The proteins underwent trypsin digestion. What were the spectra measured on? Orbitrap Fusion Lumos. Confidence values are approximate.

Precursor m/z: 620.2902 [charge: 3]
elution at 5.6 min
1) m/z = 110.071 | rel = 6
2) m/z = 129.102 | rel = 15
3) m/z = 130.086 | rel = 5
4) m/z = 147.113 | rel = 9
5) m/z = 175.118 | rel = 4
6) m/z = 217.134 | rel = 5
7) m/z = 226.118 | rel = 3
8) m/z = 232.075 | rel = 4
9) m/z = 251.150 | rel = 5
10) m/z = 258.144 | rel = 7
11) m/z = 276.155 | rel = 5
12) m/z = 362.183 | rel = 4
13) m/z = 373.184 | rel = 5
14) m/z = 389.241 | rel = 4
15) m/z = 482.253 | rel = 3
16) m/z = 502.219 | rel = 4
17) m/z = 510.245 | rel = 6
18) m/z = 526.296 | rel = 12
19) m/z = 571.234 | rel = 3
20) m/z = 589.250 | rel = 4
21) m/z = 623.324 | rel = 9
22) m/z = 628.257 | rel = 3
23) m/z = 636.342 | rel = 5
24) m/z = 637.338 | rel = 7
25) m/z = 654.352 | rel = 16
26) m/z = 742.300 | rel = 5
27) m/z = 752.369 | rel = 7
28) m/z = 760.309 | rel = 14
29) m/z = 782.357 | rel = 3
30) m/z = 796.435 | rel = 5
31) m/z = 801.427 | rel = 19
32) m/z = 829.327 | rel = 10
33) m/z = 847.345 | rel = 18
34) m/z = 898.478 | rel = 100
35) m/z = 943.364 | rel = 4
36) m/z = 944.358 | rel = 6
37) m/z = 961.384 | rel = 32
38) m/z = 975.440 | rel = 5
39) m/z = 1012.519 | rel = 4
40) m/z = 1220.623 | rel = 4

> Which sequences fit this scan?
KDEESGGGSNPFQHLEK
Conf.: very strong, 99%

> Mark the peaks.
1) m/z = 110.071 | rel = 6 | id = immonium H
2) m/z = 129.102 | rel = 15 | id = y1-H2O
3) m/z = 130.086 | rel = 5 | id = y1-NH3
4) m/z = 147.113 | rel = 9 | id = y1
5) m/z = 175.118 | rel = 4 | id = none
6) m/z = 217.134 | rel = 5 | id = none
7) m/z = 226.118 | rel = 3 | id = b2-H2O
8) m/z = 232.075 | rel = 4 | id = none
9) m/z = 251.150 | rel = 5 | id = internal HL
10) m/z = 258.144 | rel = 7 | id = y2-H2O
11) m/z = 276.155 | rel = 5 | id = y2
12) m/z = 362.183 | rel = 4 | id = none
13) m/z = 373.184 | rel = 5 | id = internal PFQ
14) m/z = 389.241 | rel = 4 | id = y3
15) m/z = 482.253 | rel = 3 | id = none
16) m/z = 502.219 | rel = 4 | id = b4
17) m/z = 510.245 | rel = 6 | id = internal PFQH
18) m/z = 526.296 | rel = 12 | id = y4
19) m/z = 571.234 | rel = 3 | id = b5-H2O
20) m/z = 589.250 | rel = 4 | id = b5
21) m/z = 623.324 | rel = 9 | id = none
22) m/z = 628.257 | rel = 3 | id = b6-H2O
23) m/z = 636.342 | rel = 5 | id = y5-H2O
24) m/z = 637.338 | rel = 7 | id = y5-NH3
25) m/z = 654.352 | rel = 16 | id = y5
26) m/z = 742.300 | rel = 5 | id = b8-H2O
27) m/z = 752.369 | rel = 7 | id = internal PFQHLE
28) m/z = 760.309 | rel = 14 | id = b8
29) m/z = 782.357 | rel = 3 | id = none
30) m/z = 796.435 | rel = 5 | id = none
31) m/z = 801.427 | rel = 19 | id = y6
32) m/z = 829.327 | rel = 10 | id = b9-H2O
33) m/z = 847.345 | rel = 18 | id = b9
34) m/z = 898.478 | rel = 100 | id = y7
35) m/z = 943.364 | rel = 4 | id = b10-H2O
36) m/z = 944.358 | rel = 6 | id = b10-NH3
37) m/z = 961.384 | rel = 32 | id = b10
38) m/z = 975.440 | rel = 5 | id = none
39) m/z = 1012.519 | rel = 4 | id = y8
40) m/z = 1220.623 | rel = 4 | id = none

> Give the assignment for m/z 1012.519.
m/z: 1012.519 | Ion: y8 | Description: the last 8 residues (NPFQHLEK), charge 1+

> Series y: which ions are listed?
y1, y2, y3, y4, y5, y6, y7 and y8.

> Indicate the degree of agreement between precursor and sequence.
The error is -0.3 ppm, given a calculated m/z of 620.2904.

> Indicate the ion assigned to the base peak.
The ion at m/z 898.478 is y7, corresponding to the last 7 residues (PFQHLEK), charge 1+.